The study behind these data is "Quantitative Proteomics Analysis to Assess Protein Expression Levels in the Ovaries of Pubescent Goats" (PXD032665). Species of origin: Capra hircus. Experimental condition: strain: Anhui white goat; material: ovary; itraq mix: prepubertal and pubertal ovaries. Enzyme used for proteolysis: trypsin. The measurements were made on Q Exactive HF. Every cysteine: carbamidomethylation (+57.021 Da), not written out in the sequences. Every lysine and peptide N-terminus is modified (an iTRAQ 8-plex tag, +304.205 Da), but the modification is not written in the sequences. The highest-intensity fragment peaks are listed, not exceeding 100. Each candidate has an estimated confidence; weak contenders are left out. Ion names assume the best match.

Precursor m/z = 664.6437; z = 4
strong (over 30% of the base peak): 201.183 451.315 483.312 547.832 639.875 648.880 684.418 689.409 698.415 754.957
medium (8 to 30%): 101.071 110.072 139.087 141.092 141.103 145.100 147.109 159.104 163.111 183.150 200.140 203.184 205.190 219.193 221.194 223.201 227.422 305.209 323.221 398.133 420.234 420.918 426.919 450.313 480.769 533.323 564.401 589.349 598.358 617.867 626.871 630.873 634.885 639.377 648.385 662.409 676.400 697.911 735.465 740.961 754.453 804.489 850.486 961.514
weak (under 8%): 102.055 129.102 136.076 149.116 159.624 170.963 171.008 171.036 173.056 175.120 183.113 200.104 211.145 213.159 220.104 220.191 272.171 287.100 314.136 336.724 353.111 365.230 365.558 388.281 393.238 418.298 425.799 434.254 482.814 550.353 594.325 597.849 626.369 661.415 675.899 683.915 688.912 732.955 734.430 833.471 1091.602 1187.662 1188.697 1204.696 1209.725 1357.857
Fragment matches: y1 at 451.315; y2 at 564.401; y4 at 735.465; y9++ at 630.873; b1 at 420.234; b2 at 533.323; b3++ at 483.312; b4++ at 547.832; b5++ at 598.358; b6++ at 648.880; b7++ at 698.415; b8++ at 754.957; b9++ at 804.489; y3-NH3 at 661.415; y6-NH3++ at 480.769; b5-H2O++ at 589.349; b6-H2O++ at 639.875; b7-H2O++ at 689.409; int(VL) at 213.159; imm Q at 101.071; imm E at 102.055; tag ion at 305.209
Ranking: {"DLKETTVLVAQNGNIK": "90%"}
Modifications: only the fixed ones | Molecular formula: C96[13C]21H203N30[15N]3O35 | Precursor error: -10.5 ppm | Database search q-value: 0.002 | Neutral mass: 2654.546 Da | Stretches of unproven order: A10-N12, G13-N14